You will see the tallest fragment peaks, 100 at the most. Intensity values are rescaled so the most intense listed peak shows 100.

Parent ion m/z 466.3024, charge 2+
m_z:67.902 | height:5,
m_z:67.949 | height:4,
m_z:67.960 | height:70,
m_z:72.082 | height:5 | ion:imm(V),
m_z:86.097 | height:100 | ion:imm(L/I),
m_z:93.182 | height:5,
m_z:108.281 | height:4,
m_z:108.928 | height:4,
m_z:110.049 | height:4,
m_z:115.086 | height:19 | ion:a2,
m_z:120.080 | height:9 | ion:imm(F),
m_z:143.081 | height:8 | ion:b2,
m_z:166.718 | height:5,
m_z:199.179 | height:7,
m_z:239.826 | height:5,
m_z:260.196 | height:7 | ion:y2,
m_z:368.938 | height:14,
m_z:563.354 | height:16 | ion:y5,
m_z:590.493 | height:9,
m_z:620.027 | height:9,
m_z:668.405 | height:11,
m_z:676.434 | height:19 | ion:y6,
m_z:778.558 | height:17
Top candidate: AAILFGVLK (confident, 99%)
Theoretical neutral mass: 930.5902 Da
Precursor mass error: +0.0 ppm
Backbone bonds with an ion: 4 of 8

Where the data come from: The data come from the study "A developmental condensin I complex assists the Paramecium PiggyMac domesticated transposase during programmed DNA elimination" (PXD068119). The specimen is from Paramecium tetraurelia. Protease: trypsin. Data were collected on timsTOF Pro 2.